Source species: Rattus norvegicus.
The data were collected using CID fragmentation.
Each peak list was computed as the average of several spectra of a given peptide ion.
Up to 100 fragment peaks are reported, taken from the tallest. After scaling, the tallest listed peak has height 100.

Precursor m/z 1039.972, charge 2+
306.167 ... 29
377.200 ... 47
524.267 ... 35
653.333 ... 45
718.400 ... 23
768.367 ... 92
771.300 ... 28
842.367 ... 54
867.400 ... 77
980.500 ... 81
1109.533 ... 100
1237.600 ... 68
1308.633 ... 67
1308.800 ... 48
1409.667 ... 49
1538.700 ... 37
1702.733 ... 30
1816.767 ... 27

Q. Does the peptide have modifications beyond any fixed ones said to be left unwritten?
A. No, nothing to report.

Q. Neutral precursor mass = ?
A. Result 2077.929 Da; calc: (m/z − 1.00728) × 2.

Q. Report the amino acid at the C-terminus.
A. R = arginine.

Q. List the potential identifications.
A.
* VYYDETAQEIVDEFAMR, probability 0.99

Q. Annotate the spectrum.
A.
306.17	y2
377.20	y3
524.27	y4
653.33	y5
771.30	b6
842.37	b7
867.40	y7
980.50	y8
1109.53	y9
1237.60	y10
1308.63	y11
1409.67	y12
1538.70	y13
1702.73	b14
1816.77	y15

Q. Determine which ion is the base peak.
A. Peak at m/z 1109.533, assigned y9: the last 9 residues (EIVDEFAMR), charge 1+.

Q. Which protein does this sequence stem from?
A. Protein unc-13 homolog A (Unc13a, Q62768), residues 865 to 881.

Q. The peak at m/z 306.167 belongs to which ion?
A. m/z 306.167 corresponds to y2, i.e. the last 2 residues (MR), charge 1+.